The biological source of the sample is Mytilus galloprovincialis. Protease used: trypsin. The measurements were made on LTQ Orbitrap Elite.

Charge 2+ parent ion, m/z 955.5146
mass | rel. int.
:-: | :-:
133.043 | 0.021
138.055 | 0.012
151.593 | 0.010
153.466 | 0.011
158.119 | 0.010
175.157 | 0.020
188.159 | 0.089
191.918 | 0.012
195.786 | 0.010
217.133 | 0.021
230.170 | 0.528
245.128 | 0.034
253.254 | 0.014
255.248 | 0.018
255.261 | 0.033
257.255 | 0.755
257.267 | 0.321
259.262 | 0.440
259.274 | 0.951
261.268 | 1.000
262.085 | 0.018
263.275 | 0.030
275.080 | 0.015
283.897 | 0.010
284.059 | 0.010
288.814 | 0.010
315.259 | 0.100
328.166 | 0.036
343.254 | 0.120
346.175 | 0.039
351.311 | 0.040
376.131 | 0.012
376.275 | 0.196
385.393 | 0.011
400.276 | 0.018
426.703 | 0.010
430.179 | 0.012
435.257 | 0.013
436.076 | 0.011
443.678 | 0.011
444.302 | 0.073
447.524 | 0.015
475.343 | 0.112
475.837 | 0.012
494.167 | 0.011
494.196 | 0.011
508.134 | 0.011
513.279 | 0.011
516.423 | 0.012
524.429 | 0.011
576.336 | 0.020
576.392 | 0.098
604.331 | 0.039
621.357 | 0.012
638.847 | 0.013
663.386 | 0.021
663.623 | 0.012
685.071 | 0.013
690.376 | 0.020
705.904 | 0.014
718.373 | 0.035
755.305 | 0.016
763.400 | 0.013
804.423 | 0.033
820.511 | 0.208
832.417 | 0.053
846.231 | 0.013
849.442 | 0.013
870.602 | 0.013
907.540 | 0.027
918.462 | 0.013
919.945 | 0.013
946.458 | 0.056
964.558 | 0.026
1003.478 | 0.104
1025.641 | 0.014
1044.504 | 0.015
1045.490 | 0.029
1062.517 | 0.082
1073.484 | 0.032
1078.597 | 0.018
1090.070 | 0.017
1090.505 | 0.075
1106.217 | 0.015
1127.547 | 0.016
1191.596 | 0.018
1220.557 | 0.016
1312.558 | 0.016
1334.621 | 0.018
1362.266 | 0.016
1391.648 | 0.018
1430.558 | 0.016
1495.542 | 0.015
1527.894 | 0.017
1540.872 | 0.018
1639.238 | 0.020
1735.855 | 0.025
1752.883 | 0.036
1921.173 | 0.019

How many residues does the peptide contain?
Residues: 13.

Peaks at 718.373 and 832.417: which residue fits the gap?
Subtraction gives 114.044, which matches the residue mass of asparagine (N) (114.043).

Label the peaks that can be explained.
230.170: cleaved tag, 820.511: y5, 376.275: y1, 343.254: b1, 475.343: y2, 1003.478: b7, 315.259: a1, 576.392: y3, 1062.517: a8, 1090.505: b8, 444.302: b2, 946.458: b6, 832.417: b5, 604.331: b3, 346.175: internal PFT, 328.166: internal PFT-18, 718.373: b4, 804.423: a5, 1073.484: b8-17, 907.540: y6, 964.558: y7, 133.043: imm. C(cam), 690.376: a4, 576.336: a3, 1078.597: y8, 1334.621: b10, 918.462: a6, 376.131: internal TC(cam)N

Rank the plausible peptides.
(tmt)-LTC(cam)NNNGSPFTVK(tmt) (prob. 0.99)

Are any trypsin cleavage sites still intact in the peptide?
None.

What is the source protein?
Uncharacterized protein (MGAL_10B080248, A0A8B6FPM8), residues 59 to 71.

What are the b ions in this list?
b1, b2, b3, b4, b5, b6, b7, b8 and b10.